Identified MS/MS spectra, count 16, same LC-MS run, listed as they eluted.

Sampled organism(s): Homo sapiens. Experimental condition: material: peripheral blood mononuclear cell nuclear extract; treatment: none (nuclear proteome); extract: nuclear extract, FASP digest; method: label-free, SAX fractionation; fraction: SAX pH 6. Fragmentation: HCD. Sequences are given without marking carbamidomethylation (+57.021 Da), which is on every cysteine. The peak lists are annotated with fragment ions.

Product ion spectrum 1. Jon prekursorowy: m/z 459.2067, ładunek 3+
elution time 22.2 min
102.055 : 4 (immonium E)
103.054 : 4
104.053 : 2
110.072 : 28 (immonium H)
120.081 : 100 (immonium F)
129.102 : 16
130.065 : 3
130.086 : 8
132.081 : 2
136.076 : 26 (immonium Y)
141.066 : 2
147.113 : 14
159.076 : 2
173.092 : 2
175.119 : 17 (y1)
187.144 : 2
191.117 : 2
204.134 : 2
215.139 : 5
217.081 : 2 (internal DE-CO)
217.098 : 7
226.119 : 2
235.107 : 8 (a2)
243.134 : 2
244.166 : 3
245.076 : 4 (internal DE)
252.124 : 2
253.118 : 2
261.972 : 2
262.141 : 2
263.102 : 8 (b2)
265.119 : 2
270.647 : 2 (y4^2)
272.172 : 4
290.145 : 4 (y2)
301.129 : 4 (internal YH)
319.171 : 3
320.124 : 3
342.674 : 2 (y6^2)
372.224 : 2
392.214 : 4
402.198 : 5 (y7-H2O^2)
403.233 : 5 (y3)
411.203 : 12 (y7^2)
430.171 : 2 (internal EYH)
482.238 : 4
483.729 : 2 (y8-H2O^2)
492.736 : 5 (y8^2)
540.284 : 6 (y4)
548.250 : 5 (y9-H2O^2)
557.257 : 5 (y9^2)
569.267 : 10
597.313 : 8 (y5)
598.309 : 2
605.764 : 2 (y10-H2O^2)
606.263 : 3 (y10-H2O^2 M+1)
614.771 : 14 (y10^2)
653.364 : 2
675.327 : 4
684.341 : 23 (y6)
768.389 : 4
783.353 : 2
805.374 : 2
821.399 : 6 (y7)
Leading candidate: FDEYHSGHIDR 99%
Mods: none
From protein: Nuclear pore complex protein Nup93 (NUP93, Q8N1F7)
Residues: 699-709
Organism: Homo sapiens
Residues the ladder does not order: none

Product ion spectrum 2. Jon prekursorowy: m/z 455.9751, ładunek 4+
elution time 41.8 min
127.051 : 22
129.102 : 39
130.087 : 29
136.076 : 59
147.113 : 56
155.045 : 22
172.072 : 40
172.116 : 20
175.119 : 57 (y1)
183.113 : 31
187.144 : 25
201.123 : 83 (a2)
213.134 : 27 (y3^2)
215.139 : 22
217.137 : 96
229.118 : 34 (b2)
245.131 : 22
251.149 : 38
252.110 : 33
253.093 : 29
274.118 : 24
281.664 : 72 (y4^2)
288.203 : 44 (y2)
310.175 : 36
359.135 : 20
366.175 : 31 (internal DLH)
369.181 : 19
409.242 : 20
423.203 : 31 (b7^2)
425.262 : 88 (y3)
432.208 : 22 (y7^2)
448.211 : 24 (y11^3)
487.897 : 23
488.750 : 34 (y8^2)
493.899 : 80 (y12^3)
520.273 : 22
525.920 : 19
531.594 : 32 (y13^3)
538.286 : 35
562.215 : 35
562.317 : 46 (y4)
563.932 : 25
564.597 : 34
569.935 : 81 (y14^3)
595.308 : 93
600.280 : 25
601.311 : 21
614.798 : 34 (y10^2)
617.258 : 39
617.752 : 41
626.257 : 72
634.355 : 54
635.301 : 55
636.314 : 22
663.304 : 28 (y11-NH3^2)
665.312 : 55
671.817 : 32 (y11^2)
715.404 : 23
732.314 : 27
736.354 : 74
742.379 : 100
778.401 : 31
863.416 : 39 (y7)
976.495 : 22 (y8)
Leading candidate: IDLHNHDLGEN[+0.9840]HHLR 99%
Mods: deamidation on N11
From protein: Polypyrimidine tract-binding protein 1 (PTBP1, P26599)
Residues: 535-549
Organism: Homo sapiens
Residues the ladder does not order: H6-D7, G9-N11

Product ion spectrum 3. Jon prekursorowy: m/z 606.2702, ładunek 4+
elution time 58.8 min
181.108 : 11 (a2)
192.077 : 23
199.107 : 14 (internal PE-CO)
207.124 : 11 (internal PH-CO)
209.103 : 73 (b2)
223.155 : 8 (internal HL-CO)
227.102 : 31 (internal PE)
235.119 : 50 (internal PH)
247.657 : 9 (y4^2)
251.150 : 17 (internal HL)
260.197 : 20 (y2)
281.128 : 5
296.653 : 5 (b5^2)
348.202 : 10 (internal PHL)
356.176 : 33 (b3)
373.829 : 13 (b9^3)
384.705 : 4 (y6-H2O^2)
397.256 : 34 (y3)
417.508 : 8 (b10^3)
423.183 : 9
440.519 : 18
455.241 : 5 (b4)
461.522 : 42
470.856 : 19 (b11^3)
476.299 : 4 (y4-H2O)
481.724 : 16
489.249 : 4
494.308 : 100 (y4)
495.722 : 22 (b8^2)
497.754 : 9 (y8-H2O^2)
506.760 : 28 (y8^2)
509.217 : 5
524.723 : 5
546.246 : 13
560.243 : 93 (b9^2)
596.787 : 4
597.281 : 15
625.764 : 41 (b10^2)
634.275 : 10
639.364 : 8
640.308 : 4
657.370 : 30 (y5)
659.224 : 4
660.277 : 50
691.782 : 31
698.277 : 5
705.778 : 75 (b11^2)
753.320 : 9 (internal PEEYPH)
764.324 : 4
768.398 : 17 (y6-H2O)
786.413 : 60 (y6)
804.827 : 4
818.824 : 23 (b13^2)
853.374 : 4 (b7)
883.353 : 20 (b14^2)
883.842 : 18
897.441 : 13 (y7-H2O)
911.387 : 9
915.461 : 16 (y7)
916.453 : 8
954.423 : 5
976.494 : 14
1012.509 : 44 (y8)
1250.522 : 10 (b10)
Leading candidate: AHFVHCTHEMCPEEYPHLK 99%
Mods: only the fixed ones
From protein: Nck-associated protein 1-like (NCKAP1L, P55160)
Residues: 573-591
Organism: Homo sapiens
Residues the ladder does not order: A1-H2, C6-T7, L18-K19

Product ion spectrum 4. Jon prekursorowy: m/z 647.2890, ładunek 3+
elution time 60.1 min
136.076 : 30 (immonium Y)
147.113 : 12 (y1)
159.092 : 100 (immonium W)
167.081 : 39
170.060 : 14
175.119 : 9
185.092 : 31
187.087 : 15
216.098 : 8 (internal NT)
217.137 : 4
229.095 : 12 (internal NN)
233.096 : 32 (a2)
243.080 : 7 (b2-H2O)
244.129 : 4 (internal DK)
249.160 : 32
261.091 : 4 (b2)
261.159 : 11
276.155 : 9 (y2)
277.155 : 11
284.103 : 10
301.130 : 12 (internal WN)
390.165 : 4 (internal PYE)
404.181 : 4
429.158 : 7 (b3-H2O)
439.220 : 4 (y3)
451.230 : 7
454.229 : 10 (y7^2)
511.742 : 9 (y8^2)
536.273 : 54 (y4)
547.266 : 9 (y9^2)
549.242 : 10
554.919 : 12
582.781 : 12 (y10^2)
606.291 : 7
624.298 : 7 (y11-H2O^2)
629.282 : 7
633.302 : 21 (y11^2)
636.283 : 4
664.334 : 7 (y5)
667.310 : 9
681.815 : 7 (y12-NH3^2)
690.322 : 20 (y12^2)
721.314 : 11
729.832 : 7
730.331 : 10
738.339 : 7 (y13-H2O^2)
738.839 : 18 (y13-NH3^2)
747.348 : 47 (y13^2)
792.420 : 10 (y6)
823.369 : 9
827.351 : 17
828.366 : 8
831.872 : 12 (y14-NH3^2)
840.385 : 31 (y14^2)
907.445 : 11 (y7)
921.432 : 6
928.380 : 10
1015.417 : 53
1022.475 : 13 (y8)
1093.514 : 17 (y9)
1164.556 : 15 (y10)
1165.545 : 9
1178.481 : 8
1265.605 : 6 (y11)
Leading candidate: EMWNNTAADDKQPYEK 99%
Mods: none
From protein: High mobility group protein B1 (HMGB1, P09429)
Residues: 131-146
Organism: Homo sapiens
Residues the ladder does not order: E1-M2

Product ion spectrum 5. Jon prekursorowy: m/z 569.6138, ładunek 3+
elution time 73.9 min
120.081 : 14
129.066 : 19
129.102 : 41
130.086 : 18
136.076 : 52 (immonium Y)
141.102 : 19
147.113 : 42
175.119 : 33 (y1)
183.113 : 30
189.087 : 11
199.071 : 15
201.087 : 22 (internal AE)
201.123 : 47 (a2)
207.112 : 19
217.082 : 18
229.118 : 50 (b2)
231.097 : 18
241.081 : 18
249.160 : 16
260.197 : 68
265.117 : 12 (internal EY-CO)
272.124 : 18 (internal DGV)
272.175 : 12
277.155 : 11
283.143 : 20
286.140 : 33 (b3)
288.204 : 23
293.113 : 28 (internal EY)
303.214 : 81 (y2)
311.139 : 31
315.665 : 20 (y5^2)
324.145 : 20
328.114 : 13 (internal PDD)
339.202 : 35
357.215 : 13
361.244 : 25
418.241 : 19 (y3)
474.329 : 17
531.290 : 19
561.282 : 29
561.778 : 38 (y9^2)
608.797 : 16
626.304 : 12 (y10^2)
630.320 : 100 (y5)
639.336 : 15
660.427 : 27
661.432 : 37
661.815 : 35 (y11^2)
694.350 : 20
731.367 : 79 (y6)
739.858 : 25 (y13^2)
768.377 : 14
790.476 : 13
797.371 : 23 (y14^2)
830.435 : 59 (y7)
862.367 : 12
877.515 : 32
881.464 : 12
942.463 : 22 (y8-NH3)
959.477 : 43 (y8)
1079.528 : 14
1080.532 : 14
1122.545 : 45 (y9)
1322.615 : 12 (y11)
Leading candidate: LDGVAEYEVTPDDKR 99%
Mods: none
From protein: G protein-coupled receptor kinase 6 (GRK6, P43250)
Residues: 84-98
Organism: Homo sapiens
Residues the ladder does not order: P11-D12

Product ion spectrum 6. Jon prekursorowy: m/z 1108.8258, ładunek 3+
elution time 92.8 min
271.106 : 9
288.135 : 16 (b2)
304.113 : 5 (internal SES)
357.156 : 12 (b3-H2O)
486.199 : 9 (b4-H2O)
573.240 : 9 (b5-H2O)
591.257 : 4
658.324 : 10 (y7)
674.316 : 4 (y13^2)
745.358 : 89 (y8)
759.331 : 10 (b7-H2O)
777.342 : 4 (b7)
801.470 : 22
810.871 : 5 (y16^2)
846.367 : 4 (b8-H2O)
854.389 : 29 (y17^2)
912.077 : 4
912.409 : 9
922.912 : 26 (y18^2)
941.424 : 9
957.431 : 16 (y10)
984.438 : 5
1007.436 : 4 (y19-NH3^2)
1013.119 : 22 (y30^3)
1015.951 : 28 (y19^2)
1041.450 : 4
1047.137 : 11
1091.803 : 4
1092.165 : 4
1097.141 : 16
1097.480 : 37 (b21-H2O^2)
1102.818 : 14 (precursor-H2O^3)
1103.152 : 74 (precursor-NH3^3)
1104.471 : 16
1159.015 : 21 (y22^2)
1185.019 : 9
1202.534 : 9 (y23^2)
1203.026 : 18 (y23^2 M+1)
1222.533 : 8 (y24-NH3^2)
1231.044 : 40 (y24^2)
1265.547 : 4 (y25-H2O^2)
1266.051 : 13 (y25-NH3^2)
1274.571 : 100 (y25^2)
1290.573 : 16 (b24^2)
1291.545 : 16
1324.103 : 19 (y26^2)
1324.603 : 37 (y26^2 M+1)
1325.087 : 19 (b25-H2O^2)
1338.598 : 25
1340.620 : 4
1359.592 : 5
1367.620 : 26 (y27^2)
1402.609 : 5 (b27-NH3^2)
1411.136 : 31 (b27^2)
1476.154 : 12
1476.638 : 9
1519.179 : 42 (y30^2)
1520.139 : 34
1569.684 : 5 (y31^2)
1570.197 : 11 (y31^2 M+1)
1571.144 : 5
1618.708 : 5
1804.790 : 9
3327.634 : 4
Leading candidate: WTSESSVSGSTGQWHSESGSFRPDSPGSGNAR 99%
Mods: none
From protein: Fibrinogen alpha chain (FGA, P02671)
Residues: 373-404
Organism: Homo sapiens
Residues the ladder does not order: S3-S5, T11-Q13, E17-G19, S20-R22, P23-D24, P26-G27, S28-R32

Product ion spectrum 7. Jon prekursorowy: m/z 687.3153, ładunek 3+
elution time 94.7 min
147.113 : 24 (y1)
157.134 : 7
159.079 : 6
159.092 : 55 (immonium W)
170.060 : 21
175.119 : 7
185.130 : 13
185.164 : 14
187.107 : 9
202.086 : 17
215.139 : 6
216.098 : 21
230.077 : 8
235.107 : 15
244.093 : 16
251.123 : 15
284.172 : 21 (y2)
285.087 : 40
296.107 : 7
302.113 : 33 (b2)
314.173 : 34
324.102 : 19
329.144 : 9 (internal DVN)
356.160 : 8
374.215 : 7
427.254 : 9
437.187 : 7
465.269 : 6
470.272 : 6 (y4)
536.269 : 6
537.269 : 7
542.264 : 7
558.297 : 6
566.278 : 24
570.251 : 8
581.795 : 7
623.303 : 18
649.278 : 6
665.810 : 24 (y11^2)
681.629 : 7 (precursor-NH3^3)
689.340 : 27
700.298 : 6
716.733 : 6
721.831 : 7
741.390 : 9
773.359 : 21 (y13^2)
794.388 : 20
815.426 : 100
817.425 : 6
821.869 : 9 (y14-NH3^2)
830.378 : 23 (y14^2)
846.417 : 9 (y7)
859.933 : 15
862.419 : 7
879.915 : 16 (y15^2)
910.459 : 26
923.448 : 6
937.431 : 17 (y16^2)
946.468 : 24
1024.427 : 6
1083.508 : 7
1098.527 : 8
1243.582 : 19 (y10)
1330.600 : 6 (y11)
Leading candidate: WDVNSQSPYHNFDSVHK 99%
Mods: none
From protein: Protein NEDD1 (NEDD1, Q8NHV4)
Residues: 190-206
Organism: Homo sapiens
Residues the ladder does not order: S5-Q6, P8-H10, N11-D13, S14-V15

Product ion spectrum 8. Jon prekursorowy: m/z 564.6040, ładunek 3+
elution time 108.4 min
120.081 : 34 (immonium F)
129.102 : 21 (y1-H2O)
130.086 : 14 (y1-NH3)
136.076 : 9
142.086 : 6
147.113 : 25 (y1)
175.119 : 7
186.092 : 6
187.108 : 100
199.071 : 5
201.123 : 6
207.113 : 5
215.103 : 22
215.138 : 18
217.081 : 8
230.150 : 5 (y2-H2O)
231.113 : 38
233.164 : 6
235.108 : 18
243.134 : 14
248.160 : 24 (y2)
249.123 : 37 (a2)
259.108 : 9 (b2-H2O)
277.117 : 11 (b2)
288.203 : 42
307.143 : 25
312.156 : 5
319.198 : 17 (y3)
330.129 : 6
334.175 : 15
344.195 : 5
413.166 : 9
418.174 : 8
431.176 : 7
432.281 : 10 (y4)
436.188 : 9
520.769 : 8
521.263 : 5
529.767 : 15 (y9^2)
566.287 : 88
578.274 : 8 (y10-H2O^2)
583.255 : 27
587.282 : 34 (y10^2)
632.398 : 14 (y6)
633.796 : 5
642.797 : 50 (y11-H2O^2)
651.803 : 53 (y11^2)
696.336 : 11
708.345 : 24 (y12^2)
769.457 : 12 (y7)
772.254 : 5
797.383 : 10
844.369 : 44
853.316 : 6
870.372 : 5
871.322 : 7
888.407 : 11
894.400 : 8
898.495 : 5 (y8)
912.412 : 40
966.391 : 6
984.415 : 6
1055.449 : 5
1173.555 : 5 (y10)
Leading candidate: EFIEDCEHTVLATK 99%
Mods: only the fixed ones
From protein: Coatomer subunit gamma-2 (COPG2, Q9UBF2)
Residues: 441-454
Organism: Homo sapiens
Residues the ladder does not order: E1-F2, T9-V10

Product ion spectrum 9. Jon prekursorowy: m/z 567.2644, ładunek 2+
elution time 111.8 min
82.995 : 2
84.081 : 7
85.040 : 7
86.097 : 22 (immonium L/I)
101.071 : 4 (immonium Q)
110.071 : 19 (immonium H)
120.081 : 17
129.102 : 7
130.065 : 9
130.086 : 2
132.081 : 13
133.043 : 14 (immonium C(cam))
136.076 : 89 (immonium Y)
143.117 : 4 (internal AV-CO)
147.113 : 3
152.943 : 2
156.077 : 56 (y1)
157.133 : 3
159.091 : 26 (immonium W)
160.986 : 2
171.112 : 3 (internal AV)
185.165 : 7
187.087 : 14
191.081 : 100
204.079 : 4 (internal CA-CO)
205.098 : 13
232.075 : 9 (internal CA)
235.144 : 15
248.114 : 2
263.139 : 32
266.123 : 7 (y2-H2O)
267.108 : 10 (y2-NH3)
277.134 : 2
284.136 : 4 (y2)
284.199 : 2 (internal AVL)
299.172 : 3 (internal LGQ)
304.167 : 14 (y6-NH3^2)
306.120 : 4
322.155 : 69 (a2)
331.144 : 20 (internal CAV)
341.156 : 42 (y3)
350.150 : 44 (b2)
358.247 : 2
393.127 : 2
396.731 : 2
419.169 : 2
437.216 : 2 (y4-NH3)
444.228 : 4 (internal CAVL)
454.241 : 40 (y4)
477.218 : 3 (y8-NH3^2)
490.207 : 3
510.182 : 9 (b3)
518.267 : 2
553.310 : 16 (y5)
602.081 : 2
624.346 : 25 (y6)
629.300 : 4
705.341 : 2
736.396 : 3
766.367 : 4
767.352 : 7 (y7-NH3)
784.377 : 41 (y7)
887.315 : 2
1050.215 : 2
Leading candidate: YWCAVLGQH 99%
Mods: only the fixed ones
From protein: Lymphocyte antigen 6 complex locus protein G6f (LY6G6F, Q5SQ64)
Residues: 104-112
Organism: Homo sapiens
Residues the ladder does not order: Y1-W2

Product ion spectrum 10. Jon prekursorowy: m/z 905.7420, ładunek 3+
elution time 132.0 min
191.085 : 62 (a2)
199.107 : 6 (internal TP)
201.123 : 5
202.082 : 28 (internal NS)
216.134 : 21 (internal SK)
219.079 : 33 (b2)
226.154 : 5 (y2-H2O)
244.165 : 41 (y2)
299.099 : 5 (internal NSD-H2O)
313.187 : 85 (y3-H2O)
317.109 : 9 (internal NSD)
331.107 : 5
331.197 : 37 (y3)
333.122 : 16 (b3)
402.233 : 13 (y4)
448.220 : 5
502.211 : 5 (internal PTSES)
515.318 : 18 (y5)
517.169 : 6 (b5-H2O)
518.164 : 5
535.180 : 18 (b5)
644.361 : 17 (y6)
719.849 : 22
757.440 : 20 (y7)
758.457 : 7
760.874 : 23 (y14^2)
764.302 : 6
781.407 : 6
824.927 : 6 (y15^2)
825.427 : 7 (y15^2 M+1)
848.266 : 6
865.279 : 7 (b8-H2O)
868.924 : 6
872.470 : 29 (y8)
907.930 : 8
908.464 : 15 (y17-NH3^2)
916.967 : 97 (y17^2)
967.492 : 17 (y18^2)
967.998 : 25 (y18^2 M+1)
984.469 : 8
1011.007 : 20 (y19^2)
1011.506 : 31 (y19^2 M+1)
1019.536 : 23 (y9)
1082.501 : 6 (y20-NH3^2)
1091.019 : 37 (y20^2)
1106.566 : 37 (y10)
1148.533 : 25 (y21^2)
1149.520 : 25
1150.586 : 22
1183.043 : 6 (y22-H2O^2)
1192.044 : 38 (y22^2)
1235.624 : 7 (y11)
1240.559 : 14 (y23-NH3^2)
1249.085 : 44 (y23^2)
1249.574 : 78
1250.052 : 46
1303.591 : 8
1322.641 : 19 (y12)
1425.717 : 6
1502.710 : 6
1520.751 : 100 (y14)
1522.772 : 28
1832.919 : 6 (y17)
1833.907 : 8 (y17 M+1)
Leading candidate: SMNSDCSTPSKPTSESFDLELASPK 99%
Mods: only the fixed ones
From protein: Dedicator of cytokinesis protein 2 (DOCK2, Q92608)
Residues: 1650-1674
Organism: Homo sapiens
Residues the ladder does not order: S1-M2, P9-S10, P12-T13, P24-K25

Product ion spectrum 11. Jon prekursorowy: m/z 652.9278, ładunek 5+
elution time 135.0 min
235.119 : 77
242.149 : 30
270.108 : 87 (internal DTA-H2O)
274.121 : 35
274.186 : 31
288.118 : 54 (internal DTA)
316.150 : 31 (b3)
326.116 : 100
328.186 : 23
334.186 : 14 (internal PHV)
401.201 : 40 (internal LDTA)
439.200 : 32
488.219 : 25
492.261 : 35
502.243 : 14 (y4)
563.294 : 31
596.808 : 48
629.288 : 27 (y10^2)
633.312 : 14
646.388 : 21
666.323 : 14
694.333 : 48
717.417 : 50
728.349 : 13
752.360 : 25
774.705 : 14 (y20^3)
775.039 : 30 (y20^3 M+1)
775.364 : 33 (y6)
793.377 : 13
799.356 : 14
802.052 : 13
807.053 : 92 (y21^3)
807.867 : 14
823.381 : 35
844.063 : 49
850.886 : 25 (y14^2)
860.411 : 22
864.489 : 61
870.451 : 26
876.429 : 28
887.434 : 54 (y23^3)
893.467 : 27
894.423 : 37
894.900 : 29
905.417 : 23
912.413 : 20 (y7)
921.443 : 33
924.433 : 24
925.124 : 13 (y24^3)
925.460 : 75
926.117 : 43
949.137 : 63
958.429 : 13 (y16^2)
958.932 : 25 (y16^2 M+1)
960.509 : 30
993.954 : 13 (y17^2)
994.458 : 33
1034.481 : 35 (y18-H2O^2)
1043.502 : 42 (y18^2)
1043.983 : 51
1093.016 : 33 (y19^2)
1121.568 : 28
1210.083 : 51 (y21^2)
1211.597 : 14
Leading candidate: SLDTALLQPHVVAQSSQEVHHAHCLHQAF 99%
Mods: only the fixed ones
From protein: Ubiquitin-like modifier-activating enzyme 7 (UBA7, P41226)
Residues: 266-294
Organism: Homo sapiens
Residues the ladder does not order: S1-D3, T4-A5, L7-Q8, Q14-S15, S16-V19, H20-A22, C24-L25, H26-F29

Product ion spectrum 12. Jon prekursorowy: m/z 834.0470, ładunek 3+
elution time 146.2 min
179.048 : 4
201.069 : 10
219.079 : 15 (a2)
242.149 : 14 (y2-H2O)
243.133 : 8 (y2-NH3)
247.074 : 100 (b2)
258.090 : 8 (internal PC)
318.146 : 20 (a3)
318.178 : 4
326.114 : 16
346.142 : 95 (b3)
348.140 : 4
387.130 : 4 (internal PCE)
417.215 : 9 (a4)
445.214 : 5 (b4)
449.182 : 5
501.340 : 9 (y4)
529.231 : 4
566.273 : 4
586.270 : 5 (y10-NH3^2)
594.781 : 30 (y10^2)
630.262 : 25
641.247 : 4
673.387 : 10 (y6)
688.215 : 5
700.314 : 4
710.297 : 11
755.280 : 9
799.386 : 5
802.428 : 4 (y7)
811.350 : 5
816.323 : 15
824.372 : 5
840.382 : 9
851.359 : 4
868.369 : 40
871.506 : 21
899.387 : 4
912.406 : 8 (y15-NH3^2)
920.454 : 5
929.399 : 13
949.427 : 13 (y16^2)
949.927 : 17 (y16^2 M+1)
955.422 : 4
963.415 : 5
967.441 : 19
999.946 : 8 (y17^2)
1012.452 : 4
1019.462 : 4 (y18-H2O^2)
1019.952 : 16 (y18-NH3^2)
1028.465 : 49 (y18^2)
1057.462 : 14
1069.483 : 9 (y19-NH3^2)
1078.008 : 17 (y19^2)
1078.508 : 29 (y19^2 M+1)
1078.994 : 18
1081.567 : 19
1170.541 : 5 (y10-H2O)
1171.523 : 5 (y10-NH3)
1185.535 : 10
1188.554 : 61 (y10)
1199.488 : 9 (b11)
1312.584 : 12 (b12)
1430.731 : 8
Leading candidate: MDVVGTGQCHNIPCEEGDKLQL 90%
Mods: only the fixed ones
From protein: Gamma-interferon-inducible protein 16 (IFI16, Q16666)
Residues: 343-364
Organism: Homo sapiens
Residues the ladder does not order: M1-D2, G7-N11, P13-E15, G17-D18, K19-L22

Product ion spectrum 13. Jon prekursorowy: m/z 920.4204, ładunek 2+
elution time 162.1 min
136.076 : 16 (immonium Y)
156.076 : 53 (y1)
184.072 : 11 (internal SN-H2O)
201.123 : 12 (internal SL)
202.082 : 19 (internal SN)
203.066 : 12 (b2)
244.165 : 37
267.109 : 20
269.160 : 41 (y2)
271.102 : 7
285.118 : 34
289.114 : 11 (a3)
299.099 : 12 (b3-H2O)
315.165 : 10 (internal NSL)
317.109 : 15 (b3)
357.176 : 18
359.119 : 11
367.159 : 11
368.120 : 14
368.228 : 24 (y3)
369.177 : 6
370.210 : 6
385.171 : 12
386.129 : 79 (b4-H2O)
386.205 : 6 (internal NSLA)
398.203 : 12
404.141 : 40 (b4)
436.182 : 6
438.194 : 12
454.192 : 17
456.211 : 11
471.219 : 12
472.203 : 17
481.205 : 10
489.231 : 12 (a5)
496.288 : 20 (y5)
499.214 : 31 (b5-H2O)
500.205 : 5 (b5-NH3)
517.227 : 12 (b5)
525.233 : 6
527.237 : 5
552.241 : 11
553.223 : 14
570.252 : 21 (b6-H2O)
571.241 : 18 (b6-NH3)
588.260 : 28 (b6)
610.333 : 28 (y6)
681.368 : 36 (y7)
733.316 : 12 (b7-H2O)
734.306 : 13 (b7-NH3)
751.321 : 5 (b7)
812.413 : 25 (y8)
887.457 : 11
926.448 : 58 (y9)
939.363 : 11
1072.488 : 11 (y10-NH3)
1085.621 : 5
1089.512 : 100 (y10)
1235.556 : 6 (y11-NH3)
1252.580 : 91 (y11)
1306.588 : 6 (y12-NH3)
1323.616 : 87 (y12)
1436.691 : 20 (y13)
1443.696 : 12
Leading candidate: DSNSLAYYNMANGAVIH 99%
Mods: none
From protein: Splicing factor 3A subunit 1 (SF3A1, Q15459)
Residues: 766-782
Organism: Homo sapiens
Residues the ladder does not order: D1-S2, G13-A14

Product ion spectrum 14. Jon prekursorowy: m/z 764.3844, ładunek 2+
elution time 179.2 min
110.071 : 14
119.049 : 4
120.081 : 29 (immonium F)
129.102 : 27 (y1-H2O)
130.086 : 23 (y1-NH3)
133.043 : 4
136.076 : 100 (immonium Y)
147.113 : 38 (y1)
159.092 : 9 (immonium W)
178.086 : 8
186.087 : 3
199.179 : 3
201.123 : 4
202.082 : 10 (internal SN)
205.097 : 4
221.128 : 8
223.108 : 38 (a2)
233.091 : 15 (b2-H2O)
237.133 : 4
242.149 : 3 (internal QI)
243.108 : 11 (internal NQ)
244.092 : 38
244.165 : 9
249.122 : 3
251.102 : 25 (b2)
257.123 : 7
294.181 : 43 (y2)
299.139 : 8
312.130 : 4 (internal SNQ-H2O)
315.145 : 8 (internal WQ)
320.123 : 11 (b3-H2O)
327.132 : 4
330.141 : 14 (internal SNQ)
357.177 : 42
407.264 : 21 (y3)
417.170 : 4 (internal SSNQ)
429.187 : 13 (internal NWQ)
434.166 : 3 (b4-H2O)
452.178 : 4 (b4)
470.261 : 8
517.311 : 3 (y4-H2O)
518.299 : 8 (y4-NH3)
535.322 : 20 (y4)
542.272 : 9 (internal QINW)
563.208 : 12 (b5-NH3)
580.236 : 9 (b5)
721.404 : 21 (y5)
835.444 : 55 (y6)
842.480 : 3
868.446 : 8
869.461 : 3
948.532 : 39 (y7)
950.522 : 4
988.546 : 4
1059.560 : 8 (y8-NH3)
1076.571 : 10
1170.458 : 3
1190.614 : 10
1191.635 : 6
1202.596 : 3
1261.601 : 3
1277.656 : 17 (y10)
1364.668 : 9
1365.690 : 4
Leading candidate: YSSNQINWQIFK 99%
Mods: none
From protein: Coagulation factor V (F5, P12259)
Residues: 1997-2008
Organism: Homo sapiens
Residues the ladder does not order: Y1-S2, S3-N4

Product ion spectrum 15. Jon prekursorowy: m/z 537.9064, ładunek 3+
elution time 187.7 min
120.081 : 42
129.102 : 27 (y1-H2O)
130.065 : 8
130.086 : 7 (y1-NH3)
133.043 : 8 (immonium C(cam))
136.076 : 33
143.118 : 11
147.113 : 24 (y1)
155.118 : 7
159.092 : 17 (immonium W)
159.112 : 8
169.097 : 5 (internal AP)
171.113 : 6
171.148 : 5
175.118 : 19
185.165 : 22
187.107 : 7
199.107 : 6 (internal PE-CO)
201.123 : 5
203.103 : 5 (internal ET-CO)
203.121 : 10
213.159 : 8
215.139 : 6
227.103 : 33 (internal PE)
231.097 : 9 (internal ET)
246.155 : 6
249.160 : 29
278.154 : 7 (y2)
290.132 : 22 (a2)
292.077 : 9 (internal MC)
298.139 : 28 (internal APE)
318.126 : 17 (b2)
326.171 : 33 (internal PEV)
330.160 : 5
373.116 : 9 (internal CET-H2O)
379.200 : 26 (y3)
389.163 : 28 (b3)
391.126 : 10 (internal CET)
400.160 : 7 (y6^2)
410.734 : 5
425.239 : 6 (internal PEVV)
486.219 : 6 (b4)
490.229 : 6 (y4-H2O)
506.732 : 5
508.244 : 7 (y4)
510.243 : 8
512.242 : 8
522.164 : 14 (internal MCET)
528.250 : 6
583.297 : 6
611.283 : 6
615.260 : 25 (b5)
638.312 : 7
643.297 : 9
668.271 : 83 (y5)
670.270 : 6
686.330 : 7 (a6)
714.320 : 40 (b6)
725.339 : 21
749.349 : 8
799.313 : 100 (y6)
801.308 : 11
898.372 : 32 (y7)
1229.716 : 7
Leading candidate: WMAPEVVMCETMK 99%
Mods: only the fixed ones
From protein: Serine/threonine-protein kinase 10 (STK10, O94804)
Residues: 198-210
Organism: Homo sapiens
Residues the ladder does not order: W1-M2

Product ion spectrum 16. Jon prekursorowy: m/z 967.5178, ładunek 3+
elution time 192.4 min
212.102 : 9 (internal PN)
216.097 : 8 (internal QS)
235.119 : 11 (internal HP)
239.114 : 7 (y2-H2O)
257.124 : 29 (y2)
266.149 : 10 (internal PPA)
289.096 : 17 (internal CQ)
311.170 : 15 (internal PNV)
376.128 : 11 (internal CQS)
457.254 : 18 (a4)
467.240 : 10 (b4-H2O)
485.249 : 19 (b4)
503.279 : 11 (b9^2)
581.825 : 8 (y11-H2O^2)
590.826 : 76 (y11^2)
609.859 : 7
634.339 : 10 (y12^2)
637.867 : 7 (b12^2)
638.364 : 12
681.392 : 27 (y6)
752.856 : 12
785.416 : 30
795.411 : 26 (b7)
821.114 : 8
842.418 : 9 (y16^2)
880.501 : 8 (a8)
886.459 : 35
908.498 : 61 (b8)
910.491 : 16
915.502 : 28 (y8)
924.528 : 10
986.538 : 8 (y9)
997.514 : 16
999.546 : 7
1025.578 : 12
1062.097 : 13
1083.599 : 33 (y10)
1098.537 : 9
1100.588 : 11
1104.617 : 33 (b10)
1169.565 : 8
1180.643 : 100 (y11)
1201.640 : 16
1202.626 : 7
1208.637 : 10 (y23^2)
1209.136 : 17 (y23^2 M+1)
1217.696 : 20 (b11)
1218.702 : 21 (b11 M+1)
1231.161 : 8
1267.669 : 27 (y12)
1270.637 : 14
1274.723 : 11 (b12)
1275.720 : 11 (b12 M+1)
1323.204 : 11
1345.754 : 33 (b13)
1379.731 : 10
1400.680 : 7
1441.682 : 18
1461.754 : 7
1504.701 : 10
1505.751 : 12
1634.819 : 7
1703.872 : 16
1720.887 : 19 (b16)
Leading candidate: IFSHPNVLPVLGACQSPPAPHPTLITH 99%
Mods: only the fixed ones
From protein: Scaffold protein ILK (ILK, Q13418)
Residues: 244-270
Organism: Homo sapiens
Residues the ladder does not order: I1-H4, P5-V7, C14-Q15, P20-H21, P22-I25, T26-H27